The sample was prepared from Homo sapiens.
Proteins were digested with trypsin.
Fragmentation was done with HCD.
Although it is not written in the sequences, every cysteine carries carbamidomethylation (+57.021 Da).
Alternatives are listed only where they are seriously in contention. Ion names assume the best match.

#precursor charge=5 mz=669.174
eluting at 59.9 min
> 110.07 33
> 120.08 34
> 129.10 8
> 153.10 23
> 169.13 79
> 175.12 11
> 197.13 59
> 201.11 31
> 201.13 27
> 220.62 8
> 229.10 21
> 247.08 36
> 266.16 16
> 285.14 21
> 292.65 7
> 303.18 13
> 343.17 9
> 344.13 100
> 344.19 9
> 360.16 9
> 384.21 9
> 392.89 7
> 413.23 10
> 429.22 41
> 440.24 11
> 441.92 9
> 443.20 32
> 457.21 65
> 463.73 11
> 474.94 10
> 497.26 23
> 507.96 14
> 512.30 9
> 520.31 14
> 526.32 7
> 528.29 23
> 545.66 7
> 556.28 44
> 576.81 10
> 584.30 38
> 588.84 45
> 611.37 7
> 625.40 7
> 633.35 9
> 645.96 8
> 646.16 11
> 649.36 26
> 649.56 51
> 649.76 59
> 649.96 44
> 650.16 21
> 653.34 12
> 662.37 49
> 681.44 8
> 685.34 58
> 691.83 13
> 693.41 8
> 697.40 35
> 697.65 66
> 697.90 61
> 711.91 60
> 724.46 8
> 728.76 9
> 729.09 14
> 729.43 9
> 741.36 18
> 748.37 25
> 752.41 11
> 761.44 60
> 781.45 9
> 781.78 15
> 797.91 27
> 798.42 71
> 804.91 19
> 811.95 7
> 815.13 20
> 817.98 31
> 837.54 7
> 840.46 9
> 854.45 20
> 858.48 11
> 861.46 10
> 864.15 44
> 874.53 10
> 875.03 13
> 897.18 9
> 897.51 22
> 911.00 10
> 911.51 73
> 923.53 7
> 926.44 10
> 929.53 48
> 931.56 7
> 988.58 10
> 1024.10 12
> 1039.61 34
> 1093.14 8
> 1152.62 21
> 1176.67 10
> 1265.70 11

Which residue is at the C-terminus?
R (arginine).

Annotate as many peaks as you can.
  175.12 y1
  303.18 y2
  440.24 y3
  220.62 y3++
  497.26 y4
  584.30 y5
  292.65 y5++
  685.34 y6
  343.17 y6++
  798.42 y7
  911.51 y8
  1039.61 y9
  520.31 y9++
  1176.67 y10
  588.84 y10++
  392.89 y10+++
  662.37 y11++
  441.92 y11+++
  711.91 y12++
  474.94 y12+++
  761.44 y13++
  507.96 y13+++
  817.98 y14++
  545.66 y14+++
  874.53 y15++
  988.58 y17++
  1024.10 y18++
  728.76 y19+++
  781.45 y21+++
  815.13 y22+++
  864.15 y23+++
  897.18 y24+++
  929.53 y25+++
  649.36 y29^5
  197.13 b2
  443.20 b4
  556.28 b5
  653.34 b6
  752.41 b7
  741.36 b14++
  797.91 b15++
  854.45 b16++
  911.00 b17++
  169.13 a2
  528.29 a5
  201.11 internal PM-CO
  229.10 internal PM
  247.08 internal MD
  266.16 internal HK
  285.14 internal FH
  344.13 internal PMD
  360.16 internal MDI
  384.21 internal VFH
  413.23 internal FHK
  457.21 internal PMDI
  512.30 internal VFHK
  526.32 internal FHKI
  110.07 Imm-H
  120.08 Imm-F
  649.56 y29^5 M+1
  649.76 y29^5 M+2
  649.96 y29^5 M+3
  729.09 y19+++ M+1
  781.78 y21+++ M+1
  875.03 y15++ M+1
  897.51 y24+++ M+1

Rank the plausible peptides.
VPMDIPVFTGTHADLLIVVFHKIITSGHQR - 99%